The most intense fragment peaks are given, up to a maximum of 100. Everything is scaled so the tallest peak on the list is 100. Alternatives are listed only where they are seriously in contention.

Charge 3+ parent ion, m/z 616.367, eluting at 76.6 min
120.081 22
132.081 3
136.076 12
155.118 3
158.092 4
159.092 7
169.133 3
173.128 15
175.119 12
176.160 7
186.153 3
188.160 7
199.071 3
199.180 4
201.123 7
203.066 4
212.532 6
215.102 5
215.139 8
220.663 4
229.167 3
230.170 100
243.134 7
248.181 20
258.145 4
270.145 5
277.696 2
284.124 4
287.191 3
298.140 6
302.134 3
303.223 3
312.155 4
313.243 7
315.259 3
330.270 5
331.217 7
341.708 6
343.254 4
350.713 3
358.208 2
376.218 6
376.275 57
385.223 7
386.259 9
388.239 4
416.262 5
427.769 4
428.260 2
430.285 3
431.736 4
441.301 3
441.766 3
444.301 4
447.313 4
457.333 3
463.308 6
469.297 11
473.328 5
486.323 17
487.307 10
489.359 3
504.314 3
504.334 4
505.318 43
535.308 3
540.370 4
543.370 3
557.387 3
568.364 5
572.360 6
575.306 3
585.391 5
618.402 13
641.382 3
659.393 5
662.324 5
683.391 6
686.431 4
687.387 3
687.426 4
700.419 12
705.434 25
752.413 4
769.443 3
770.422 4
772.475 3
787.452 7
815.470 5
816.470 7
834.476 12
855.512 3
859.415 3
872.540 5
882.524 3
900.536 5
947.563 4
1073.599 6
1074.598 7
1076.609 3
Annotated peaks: 376.28 -> y1; 505.32 -> y2; 618.40 -> y3; 705.43 -> y4; 834.48 -> y5; 947.56 -> y6; 486.32 -> b2; 585.39 -> b3; 700.42 -> b4; 350.71 -> b4 2+; 787.45 -> b5; 900.54 -> b6; 487.31 -> y2-H2O; 687.43 -> y4-H2O; 816.47 -> y5-H2O; 469.30 -> b2-NH3; 568.36 -> b3-NH3; 683.39 -> b4-NH3; 341.71 -> b4-H2O 2+; 769.44 -> b5-H2O; 770.42 -> b5-NH3; 385.22 -> b5-H2O 2+; 882.52 -> b6-H2O; 441.77 -> b6-H2O 2+; 872.54 -> a6; 284.12 -> int VDS-H2O; 302.13 -> int VDS; 572.36 -> int K(tmt)VD; 659.39 -> int K(tmt)VDS; 230.17 -> whole tag
First choice: QK(tmt)VDSLLESLEK(tmt)
Confidence: 0.99
Calculated monoisotopic mass: 1846.0817 Da; Explained intensity: 52%; Bonds covered: 10 of 11; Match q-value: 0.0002; Species: Mus musculus; Measured neutral mass: 1846.079 Da

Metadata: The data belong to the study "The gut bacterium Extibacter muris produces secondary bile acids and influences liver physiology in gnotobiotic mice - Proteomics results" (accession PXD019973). Biological source: Mus musculus. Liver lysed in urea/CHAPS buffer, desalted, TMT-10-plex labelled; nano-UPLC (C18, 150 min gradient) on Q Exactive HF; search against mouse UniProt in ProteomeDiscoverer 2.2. Conditions of this sample: material: liver. Digestion was done with trypsin. Spectra were acquired on Q Exactive HF.